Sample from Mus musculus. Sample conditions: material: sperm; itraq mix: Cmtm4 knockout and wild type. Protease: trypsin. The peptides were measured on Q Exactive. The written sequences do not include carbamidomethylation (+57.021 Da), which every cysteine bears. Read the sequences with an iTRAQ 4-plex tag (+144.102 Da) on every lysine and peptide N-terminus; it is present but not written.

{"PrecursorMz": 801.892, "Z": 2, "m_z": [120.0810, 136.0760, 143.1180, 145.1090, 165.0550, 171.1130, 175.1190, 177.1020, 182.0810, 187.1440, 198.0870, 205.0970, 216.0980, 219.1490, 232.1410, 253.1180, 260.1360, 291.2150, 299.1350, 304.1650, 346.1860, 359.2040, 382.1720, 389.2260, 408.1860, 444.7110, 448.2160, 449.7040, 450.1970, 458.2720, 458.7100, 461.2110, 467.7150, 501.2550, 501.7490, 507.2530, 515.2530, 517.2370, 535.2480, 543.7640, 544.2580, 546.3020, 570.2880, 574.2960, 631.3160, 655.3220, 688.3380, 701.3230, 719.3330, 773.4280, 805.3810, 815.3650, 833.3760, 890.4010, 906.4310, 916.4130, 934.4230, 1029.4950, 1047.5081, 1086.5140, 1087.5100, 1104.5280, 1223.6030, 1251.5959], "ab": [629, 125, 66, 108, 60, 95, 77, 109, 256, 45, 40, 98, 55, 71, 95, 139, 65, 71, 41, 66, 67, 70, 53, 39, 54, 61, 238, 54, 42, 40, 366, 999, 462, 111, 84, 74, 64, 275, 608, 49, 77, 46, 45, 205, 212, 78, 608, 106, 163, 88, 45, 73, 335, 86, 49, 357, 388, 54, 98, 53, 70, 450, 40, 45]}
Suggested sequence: SSESPSNTLGFVAY
Match probability: 0.99
Next best: n/a
Mods: only the fixed ones | Calculated mass: 1601.7695 Da | Intensity explained: 55% | Backbone bonds with an ion: 11 of 13 | Order not shown by the fragments: S2-E3, P5-S6
Peak labels:
- y1, 182.0810
- y2, 253.1180
- b1, 232.1410
- b3, 448.2160
- b4, 535.2480
- b6, 719.3330
- b7, 833.3760
- b8, 934.4230
- b9, 1047.5081
- b10, 1104.5280
- b11, 1251.5959
- b4-H2O, 517.2370
- b6-H2O, 701.3230
- b7-H2O, 815.3650
- b8-H2O, 916.4130
- b9-H2O, 1029.4950
- b10-H2O, 1086.5140
- b10-NH3, 1087.5100
- a4, 507.2530
- a7, 805.3810
- a8, 906.4310
- a11, 1223.6030
- int. LG-CO, 143.1180
- int. LG, 171.1130
- int. GF-CO, 177.1020
- int. NT-H2O, 198.0870
- int. GF, 205.0970
- int. NT, 216.0980
- int. PSN, 299.1350
- int. GFV, 304.1650
- int. PSNTLG, 570.2880
- imm. F, 120.0810
- imm. Y, 136.0760
- cleaved tag, 145.1090